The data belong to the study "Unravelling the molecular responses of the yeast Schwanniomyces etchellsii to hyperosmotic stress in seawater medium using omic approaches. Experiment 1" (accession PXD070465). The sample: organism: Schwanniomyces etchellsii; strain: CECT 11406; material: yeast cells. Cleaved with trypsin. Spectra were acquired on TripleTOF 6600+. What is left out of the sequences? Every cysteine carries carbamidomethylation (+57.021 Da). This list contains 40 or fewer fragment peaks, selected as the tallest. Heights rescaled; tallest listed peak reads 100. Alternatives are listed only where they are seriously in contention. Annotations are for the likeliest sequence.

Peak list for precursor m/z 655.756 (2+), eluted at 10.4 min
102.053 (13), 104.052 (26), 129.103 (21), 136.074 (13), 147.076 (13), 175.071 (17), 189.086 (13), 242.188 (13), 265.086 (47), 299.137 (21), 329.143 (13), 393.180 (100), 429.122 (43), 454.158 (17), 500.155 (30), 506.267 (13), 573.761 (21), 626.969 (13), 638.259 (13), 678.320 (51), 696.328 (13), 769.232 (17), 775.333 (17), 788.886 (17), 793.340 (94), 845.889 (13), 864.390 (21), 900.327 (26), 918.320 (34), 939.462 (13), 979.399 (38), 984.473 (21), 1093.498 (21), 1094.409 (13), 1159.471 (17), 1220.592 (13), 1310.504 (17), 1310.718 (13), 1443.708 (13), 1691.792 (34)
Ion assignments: imm(M) 104.05 | a2 189.09 | internal IK 242.19 | y2 265.09 | y3 393.18 | b4-H2O 429.12 | b5-H2O 500.16 | y4 506.27 | y6 678.32 | y7-H2O 775.33 | y7 793.34 | y8 864.39 | b9-H2O 900.33 | b9 918.32 | y9 979.40 | y10 1094.41 | b11-H2O 1159.47 | precursor 1310.50
Putative peptide: ESDDADGDIKMD - 0.99
Share of listed intensity explained: 63%; Cleavages seen: 8 of 11; Observed mass: 1309.497 Da